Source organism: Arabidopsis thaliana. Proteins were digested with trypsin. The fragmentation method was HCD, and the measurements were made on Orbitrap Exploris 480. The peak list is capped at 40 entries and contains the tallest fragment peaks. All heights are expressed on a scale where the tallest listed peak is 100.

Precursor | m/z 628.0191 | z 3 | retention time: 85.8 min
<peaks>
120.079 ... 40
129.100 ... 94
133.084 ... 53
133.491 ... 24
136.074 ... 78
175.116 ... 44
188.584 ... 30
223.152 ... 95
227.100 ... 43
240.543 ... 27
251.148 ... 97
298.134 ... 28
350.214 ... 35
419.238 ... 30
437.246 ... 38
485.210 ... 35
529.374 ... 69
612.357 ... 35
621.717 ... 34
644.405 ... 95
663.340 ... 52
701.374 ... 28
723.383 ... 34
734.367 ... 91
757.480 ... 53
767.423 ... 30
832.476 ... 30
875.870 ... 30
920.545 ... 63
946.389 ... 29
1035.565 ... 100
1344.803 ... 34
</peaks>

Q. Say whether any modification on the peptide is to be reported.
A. The answer is no.

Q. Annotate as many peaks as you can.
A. 175.116 -> y1 +R; 529.374 -> y4 +KLL; 644.405 -> y5 +D; 757.480 -> y6 +L; 920.545 -> y7 +Y; 1035.565 -> y8 +D; 723.383 -> y12^2+; 251.148 -> b2 +HL; 350.214 -> b3 +V; 437.246 -> b4 +S; 663.340 -> b6 +PE; 734.367 -> b7 +A; 419.238 -> b4-H2O; 223.152 -> a2; 227.100 -> int(PE); 298.134 -> int(PEA); 136.074 -> immonium Y

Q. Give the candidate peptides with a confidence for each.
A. HLVSPEAIDYLDKLLR (99%)

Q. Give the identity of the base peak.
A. Ion y8 is the peak at m/z 1035.565: the last 8 residues (DYLDKLLR), charge 1+.

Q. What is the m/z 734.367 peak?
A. The ion b7 accounts for m/z 734.367: the first 7 residues (HLVSPEA), charge 1+.

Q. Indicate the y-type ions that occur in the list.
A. y1, y4, y5, y6, y7, y8 and y12.

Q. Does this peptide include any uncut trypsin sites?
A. n = 1; after K13.